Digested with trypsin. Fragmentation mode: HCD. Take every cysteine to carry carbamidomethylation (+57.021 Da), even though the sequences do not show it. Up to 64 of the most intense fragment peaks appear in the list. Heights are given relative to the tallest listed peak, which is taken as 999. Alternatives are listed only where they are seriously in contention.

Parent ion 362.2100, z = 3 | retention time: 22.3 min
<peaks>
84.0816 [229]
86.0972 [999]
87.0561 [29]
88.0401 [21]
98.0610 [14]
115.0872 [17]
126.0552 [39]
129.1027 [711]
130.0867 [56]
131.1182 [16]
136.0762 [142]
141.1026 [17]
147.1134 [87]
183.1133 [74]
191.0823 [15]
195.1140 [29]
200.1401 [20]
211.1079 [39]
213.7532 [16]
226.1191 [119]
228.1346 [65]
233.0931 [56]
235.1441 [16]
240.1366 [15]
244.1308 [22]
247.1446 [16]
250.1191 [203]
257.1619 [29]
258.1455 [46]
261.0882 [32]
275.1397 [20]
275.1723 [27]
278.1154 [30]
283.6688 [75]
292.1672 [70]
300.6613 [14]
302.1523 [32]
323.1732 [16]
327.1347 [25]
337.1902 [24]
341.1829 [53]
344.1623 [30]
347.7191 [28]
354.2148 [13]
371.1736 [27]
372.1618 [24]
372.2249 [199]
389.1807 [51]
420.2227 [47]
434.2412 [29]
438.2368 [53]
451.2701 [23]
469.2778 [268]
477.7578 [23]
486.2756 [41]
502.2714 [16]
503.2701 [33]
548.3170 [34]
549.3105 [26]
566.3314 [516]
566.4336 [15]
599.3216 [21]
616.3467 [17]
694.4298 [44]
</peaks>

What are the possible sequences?
LNYKPPPQK (confidence 0.99)

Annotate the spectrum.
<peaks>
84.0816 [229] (imm(K-NH3))
86.0972 [999] (imm(L/I))
87.0561 [29] (imm(N))
88.0401 [21] (?)
98.0610 [14] (?)
115.0872 [17] (?)
126.0552 [39] (?)
129.1027 [711] (y1-H2O)
130.0867 [56] (y1-NH3)
131.1182 [16] (?)
136.0762 [142] (imm(Y))
141.1026 [17] (?)
147.1134 [87] (y1)
183.1133 [74] (?)
191.0823 [15] (?)
195.1140 [29] (internal PP)
200.1401 [20] (a2)
211.1079 [39] (b2-NH3)
213.7532 [16] (?)
226.1191 [119] (internal PQ)
228.1346 [65] (b2)
233.0931 [56] (?)
235.1441 [16] (y4 2+)
240.1366 [15] (?)
244.1308 [22] (?)
247.1446 [16] (?)
250.1191 [203] (internal NY-CO)
257.1619 [29] (y2-H2O)
258.1455 [46] (y2-NH3)
261.0882 [32] (?)
275.1397 [20] (?)
275.1723 [27] (y2)
278.1154 [30] (internal NY)
283.6688 [75] (y5 2+)
292.1672 [70] (internal YK)
300.6613 [14] (?)
302.1523 [32] (?)
323.1732 [16] (internal PPQ)
327.1347 [25] (?)
337.1902 [24] (?)
341.1829 [53] (?)
344.1623 [30] (?)
347.7191 [28] (y6 2+)
354.2148 [13] (y3-H2O)
371.1736 [27] (?)
372.1618 [24] (?)
372.2249 [199] (y3)
389.1807 [51] (?)
420.2227 [47] (internal PPPQ)
434.2412 [29] (?)
438.2368 [53] (?)
451.2701 [23] (y4-H2O)
469.2778 [268] (y4)
477.7578 [23] (y8-NH3 2+)
486.2756 [41] (y8 2+)
502.2714 [16] (b4-NH3)
503.2701 [33] (?)
548.3170 [34] (?)
549.3105 [26] (y5-NH3)
566.3314 [516] (y5)
566.4336 [15] (?)
599.3216 [21] (b5-NH3)
616.3467 [17] (b5)
694.4298 [44] (y6)
</peaks>

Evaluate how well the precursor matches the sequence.
A theoretical m/z of 362.2098 puts the error at +0.5 ppm.